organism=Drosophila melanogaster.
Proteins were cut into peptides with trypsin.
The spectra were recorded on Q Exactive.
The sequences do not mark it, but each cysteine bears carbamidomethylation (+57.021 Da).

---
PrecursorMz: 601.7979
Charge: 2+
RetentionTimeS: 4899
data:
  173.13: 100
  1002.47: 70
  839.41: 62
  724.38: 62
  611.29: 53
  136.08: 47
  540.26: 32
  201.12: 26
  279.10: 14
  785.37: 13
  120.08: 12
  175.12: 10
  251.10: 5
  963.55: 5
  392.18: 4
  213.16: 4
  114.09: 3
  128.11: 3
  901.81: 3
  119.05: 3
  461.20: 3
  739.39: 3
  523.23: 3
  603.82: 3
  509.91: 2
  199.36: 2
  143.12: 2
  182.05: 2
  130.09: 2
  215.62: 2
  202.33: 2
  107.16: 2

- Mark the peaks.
  imm(F) 120.08
imm(Y) 136.08
a2 173.13
y1 175.12
b2 201.12
int YD-CO 251.10
int YD 279.10
int LYD 392.18
b4-H2O 461.20
y4-NH3 523.23
y4 540.26
y5 611.29
y6 724.38
y7 839.41
y8 1002.47

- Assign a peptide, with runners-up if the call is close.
  SLYDLAFSMR
Match confidence: 99%